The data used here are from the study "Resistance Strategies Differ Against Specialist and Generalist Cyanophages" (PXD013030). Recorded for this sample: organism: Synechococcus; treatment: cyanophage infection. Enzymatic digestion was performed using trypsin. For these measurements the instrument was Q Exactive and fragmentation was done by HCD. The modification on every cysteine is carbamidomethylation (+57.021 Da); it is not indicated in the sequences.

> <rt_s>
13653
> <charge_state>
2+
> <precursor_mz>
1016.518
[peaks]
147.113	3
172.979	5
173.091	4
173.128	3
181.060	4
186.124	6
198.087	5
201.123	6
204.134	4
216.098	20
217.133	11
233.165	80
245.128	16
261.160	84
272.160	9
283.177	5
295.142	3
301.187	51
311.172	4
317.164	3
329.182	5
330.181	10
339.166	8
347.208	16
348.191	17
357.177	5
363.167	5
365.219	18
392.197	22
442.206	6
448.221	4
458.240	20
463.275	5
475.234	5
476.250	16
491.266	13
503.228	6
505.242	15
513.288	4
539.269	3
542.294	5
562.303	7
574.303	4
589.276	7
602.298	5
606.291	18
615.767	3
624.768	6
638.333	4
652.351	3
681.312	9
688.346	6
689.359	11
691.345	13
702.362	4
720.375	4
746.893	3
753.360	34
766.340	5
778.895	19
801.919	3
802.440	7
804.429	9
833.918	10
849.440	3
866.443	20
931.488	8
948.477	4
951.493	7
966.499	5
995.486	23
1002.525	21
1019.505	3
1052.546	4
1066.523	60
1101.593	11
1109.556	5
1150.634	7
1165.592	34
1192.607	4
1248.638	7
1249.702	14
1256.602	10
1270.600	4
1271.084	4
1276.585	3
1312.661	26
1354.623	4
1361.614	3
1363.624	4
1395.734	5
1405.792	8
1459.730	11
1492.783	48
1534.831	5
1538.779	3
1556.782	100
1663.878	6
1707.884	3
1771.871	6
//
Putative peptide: FLSQPFFVAEIFTGM(ox)PGK (confidence 99%)
Molecular formula: C98H142N20O25S; Theoretical neutral mass: 2031.0176 Da; Backbone bonds with an ion: 16 of 17; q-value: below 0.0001; Observed mass: 2031.021 Da; Residues whose order the peaks leave open: F1-L2
Fragment ions:
  147.11 y1
  204.13 y2
  301.19 y3
  448.22 y4
  505.24 y5
  606.29 y6
  753.36 y7
  866.44 y8
  995.49 y9
  1066.52 y10
  1165.59 y11
  1312.66 y12
  1459.73 y13
  1556.78 y14
  778.90 y14^2
  1771.87 y16
  261.16 b2
  348.19 b3
  476.25 b4
  720.38 b6
  966.50 b8
  186.12 y2-H2O
  283.18 y3-H2O
  542.29 y6-CH4SO
  689.36 y7-CH4SO
  802.44 y8-CH4SO
  931.49 y9-CH4SO
  1002.53 y10-CH4SO
  1101.59 y11-CH4SO
  1395.73 y13-CH4SO
  1492.78 y14-CH4SO
  1538.78 y14-H2O
  746.89 y14-CH4SO^2
  833.92 y15-H2O^2
  1707.88 y16-CH4SO
  330.18 b3-H2O
  458.24 b4-H2O
  702.36 b6-H2O
  233.17 a2
  173.13 internal LS-CO
  198.09 internal SQ-H2O
  201.12 internal LS
  216.10 internal SQ
  217.13 internal PF-CO
  245.13 internal PF
  295.14 internal FF
  311.17 internal LSQ-H2O
  329.18 internal LSQ
  392.20 internal PFF
  491.27 internal PFFV
  562.30 internal PFFVA
  691.35 internal PFFVAE